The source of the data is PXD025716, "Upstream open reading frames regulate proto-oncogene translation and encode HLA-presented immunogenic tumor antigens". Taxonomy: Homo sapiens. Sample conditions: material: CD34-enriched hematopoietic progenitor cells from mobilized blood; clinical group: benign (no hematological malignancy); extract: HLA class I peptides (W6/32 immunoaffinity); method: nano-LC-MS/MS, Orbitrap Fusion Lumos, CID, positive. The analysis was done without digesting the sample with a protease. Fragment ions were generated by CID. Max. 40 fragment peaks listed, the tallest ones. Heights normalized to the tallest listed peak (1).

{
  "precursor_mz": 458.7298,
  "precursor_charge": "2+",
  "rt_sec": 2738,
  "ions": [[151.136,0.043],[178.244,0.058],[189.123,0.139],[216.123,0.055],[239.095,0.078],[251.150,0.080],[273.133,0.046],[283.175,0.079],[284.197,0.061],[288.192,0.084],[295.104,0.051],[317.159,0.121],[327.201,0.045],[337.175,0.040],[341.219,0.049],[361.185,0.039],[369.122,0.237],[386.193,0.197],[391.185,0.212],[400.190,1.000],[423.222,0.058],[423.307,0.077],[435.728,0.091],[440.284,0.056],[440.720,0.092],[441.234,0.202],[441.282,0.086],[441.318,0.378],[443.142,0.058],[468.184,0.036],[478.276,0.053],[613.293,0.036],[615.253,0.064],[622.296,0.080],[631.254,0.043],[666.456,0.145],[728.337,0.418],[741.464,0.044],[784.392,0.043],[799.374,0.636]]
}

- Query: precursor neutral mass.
  First m/z − 1.00728, then × 2: 915.445 Da.

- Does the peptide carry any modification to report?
  Negative.

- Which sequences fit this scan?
  SHDGAFLAV, 99%

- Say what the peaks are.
  y2 = 189.123 | y3-H2O = 284.197 | b8-H2O^2+ = 391.185 | b8^2+ = 400.190 | b5 = 468.184 | b6 = 615.253 | b7 = 728.337 | b8 = 799.374

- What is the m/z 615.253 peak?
  m/z 615.253 is labelled b6, which refers to the first 6 residues (SHDGAF), charge 1+.

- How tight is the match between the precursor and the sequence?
  Compared with the calculated m/z (458.7298), the error amounts to 0.0 ppm.